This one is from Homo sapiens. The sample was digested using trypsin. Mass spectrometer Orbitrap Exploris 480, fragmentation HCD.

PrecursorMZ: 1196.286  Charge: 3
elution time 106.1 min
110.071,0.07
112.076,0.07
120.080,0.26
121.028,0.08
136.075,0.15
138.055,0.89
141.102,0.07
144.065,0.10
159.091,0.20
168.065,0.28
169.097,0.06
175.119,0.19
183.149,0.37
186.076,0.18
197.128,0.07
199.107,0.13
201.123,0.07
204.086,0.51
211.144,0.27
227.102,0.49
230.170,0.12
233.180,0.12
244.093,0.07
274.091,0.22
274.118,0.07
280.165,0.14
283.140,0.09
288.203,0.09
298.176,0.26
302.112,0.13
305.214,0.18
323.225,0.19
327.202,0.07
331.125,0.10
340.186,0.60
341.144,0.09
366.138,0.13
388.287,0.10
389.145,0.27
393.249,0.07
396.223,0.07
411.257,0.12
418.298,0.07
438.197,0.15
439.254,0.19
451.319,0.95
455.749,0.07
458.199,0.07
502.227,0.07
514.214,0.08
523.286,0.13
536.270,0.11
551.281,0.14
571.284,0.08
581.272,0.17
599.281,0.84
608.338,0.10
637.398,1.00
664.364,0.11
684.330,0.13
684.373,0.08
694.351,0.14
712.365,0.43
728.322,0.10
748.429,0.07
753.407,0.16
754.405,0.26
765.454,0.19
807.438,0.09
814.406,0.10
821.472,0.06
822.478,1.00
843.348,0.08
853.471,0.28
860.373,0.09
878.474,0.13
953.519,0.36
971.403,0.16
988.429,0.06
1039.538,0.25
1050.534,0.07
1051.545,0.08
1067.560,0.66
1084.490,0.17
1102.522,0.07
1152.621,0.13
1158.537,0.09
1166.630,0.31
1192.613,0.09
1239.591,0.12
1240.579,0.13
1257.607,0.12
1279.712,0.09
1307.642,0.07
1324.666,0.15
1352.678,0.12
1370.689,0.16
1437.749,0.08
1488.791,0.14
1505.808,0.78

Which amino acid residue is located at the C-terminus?
Lysine, i.e. K.

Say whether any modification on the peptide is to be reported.
Yes, this peptide has a TMTpro tag on K29.

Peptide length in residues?
It contains 29 residues.

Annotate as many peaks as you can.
{"y1+": 451.319, "y2+": 637.398, "y3+": 765.454, "y4+": 822.478, "y5+": 953.519, "y6+": 1067.560, "y7+": 1166.630, "y8+": 1279.712, "y10+": 1505.808, "y10++": 753.407, "b2+": 244.093, "b3+": 331.125, "b8+": 860.373, "b9+": 988.429, "b11+": 1158.537, "b12+": 1257.607, "b13+": 1370.689, "y3-NH3+": 748.429, "y6-NH3+": 1050.534, "y10-NH3+": 1488.791, "b5-NH3+": 514.214, "b7-H2O+": 728.322, "b8-NH3+": 843.348, "b9-NH3+": 971.403, "b10-NH3+": 1084.490, "b12-H2O+": 1239.591, "b12-NH3+": 1240.579, "b13-H2O+": 1352.678, "internal PLS-H2O": 280.165, "internal PLS": 298.176, "internal LVN": 327.202, "internal IPE": 340.186, "internal SWD": 389.145, "internal LPLS": 411.257, "internal PELV": 439.254, "internal SQNQ": 458.199, "internal LSWD": 502.227, "internal PLSWD": 599.281, "internal PLSWDI": 712.365, "immonium W": 159.091, "cleaved tag": 305.214, "y6-NH3+ isotope": 1051.545}

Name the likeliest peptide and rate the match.
QDSLSSQNQLGVLPLSWDIPELVNMGQWK(+304.21) - 99%

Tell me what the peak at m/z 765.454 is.
Ion: y3+. m/z: 765.454. Corresponds to the last 3 residues (QWK), charge 1+.

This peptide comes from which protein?
Complement C3 (C3, P01024), residues 177 to 205.

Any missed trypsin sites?
There are none.

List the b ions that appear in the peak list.
b2, b3, b8, b9, b11, b12 and b13.